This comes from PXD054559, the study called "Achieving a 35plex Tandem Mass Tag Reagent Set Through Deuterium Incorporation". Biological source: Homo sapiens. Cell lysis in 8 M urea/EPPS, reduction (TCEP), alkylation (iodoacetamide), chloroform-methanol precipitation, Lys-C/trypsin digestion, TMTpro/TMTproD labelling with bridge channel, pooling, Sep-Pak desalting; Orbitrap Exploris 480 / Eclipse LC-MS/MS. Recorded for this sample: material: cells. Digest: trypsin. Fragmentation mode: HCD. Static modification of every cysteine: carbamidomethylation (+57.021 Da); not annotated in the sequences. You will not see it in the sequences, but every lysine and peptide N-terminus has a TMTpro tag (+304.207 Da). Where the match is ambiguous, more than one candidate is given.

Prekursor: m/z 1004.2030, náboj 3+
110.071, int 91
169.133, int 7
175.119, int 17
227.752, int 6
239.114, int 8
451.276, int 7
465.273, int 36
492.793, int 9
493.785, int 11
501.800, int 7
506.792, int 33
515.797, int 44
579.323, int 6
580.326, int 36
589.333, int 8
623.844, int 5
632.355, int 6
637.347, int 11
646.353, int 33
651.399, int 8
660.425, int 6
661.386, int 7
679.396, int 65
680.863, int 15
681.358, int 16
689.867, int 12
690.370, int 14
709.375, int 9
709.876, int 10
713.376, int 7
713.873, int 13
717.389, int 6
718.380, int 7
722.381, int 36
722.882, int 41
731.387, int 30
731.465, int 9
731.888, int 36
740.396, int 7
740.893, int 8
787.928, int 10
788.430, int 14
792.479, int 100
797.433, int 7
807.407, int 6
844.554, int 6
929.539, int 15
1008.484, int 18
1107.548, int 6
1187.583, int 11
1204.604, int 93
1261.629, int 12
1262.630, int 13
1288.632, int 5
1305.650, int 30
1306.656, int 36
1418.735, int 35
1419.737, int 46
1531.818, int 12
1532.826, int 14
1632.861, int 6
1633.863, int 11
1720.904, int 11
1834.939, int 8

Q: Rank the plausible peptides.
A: SSTVLHTFNSTILTPVSNNNSGFLR (secure, 99%)

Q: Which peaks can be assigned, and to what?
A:
110.071  imm H
175.119  y1
239.114  internal HT
451.276  a2
465.273  b6^2
506.792  b7-H2O^2
515.797  b7^2
579.323  y5
580.326  b3
589.333  b8^2
637.347  b9-H2O^2
646.353  b9^2
651.399  a4
661.386  b4-H2O
679.396  b4
680.863  b10-H2O^2
681.358  b10-NH3^2
689.867  b10^2
690.370  b10^2 13C
709.876  y13^2
731.387  b11-H2O^2
731.888  b11-NH3^2
740.396  b11^2
740.893  b11^2 13C
787.928  b12-H2O^2
788.430  b12-NH3^2
792.479  b5
807.407  y7
929.539  b6
1008.484  y9
1107.548  y10
1187.583  y11-NH3
1204.604  y11
1288.632  y12-NH3
1305.650  y12
1306.656  y12 13C
1418.735  y13
1419.737  y13 13C
1531.818  y14
1532.826  y14 13C
1632.861  y15
1633.863  y15 13C

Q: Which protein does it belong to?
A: Lysine-specific demethylase 3A (KDM3A, Q9Y4C1), residues 862 to 886.

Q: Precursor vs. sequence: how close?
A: Theoretical m/z 1004.2021; mass error +0.9 ppm.

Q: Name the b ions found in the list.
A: b3, b4, b5, b6, b7, b8, b9, b10 and b11.